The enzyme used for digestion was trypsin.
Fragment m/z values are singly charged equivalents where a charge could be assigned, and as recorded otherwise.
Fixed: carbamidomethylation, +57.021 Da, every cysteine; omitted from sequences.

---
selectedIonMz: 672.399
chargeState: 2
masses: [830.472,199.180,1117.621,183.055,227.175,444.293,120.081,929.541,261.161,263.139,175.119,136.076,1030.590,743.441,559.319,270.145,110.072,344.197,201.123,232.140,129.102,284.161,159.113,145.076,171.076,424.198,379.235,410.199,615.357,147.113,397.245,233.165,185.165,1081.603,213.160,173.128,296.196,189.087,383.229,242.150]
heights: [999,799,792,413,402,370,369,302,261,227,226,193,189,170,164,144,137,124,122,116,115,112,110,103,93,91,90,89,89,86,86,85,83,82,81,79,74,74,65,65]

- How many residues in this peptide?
  13 amino acid residues.

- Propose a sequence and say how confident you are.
  1) LLSTVSALDLVGR, probability 99%

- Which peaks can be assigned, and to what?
  171.076 internal ST-H2O, 173.128 internal LS-CO, 175.119 y1+, 185.165 internal LV-CO, 189.087 internal ST, 199.180 a2+, 201.123 internal LS, 213.160 internal LV, 227.175 b2+, 232.140 y2+, 296.196 b3-H2O+, 397.245 b4-H2O+, 444.293 y4+, 559.319 y5+, 743.441 y7+, 830.472 y8+, 929.541 y9+, 1030.590 y10+, 1117.621 y11+

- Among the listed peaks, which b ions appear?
  b2.

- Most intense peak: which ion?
  m/z 830.472 = y8+; the last 8 residues (SALDLVGR), charge 1+.

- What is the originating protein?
  SFRICE_009065 (SFRICE_009065, A0A2H1V341, Spodoptera frugiperda), residues 508 to 520 (shared; other genes: 1).

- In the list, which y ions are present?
  y1, y2, y4, y5, y7, y8, y9, y10 and y11.